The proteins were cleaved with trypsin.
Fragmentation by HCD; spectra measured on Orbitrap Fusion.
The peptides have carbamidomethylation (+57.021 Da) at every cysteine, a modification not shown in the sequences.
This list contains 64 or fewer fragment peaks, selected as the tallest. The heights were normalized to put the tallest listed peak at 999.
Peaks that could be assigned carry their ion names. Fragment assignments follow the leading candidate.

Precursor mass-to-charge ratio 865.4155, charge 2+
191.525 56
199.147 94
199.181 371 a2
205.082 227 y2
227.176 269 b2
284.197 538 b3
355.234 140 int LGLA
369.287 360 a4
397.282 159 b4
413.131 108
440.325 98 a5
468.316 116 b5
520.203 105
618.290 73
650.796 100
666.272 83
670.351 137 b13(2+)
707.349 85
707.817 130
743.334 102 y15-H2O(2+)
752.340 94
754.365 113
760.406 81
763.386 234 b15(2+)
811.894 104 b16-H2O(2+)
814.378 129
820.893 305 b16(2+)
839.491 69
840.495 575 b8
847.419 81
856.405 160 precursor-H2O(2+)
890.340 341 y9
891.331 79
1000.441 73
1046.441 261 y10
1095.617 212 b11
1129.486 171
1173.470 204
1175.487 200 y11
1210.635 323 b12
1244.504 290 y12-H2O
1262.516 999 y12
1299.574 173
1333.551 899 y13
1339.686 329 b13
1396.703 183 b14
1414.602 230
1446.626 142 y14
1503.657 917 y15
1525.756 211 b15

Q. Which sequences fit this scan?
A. LLGLASERPSADQ[+0.9840]GEDA 99%

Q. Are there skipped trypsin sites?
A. Count: 0.